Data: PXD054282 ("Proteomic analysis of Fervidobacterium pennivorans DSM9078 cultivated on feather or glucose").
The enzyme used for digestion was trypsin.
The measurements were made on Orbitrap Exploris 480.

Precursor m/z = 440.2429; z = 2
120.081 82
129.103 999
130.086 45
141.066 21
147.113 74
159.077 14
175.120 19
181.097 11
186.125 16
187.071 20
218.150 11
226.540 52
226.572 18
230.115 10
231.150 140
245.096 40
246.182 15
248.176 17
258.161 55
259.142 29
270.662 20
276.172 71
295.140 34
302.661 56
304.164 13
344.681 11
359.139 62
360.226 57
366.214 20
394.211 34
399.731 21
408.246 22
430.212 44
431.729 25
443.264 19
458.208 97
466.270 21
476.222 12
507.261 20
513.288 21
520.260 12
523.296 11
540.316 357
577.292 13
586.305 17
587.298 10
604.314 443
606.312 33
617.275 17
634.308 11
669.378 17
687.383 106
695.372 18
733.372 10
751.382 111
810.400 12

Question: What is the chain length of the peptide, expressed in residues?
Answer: A total of 7 residues.

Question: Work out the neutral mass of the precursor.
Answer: First m/z − 1.00728, then × 2: 878.471 Da.

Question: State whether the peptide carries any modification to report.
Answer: Yes, the peptide has oxidation on M4.

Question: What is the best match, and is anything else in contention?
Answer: KFPM(ox)NVK
P(correct): 0.99

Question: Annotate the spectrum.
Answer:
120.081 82 imm. F
129.103 999 y1-H2O+
130.086 45 y1-NH3+
141.066 21 none
147.113 74 y1+
159.077 14 none
175.120 19 none
181.097 11 none
186.125 16 none
187.071 20 none
218.150 11 none
226.540 52 none
226.572 18 none
230.115 10 none
231.150 140 none
245.096 40 none
246.182 15 y2+
248.176 17 a2+
258.161 55 b2-H2O+
259.142 29 b2-NH3+
270.662 20 y5-CH4SO++
276.172 71 b2+
295.140 34 none
302.661 56 y5++
304.164 13 none
344.681 11 none
359.139 62 int. PM(ox)N
360.226 57 y3+
366.214 20 none
394.211 34 none
399.731 21 none
408.246 22 precursor-CH4SO++
430.212 44 none
431.729 25 precursor-NH3++
443.264 19 y4-CH4SO+
458.208 97 int. PM(ox)NV
466.270 21 none
476.222 12 none
507.261 20 y4+
513.288 21 none
520.260 12 b4+
523.296 11 none
540.316 357 y5-CH4SO+
577.292 13 none
586.305 17 none
587.298 10 none
604.314 443 y5+
606.312 33 a5+
617.275 17 b5-NH3+
634.308 11 b5+
669.378 17 b6-CH4SO+
687.383 106 y6-CH4SO+
695.372 18 none
733.372 10 b6+
751.382 111 y6+
810.400 12 none

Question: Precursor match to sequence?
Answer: The expected m/z is 440.2415, making the error +3.2 ppm.

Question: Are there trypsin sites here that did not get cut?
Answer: It contains 1, located after K1.

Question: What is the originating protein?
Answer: ABC-type dipeptide transport system, periplasmic component (Ferpe_1462, H9UDD8), residues 330 to 336.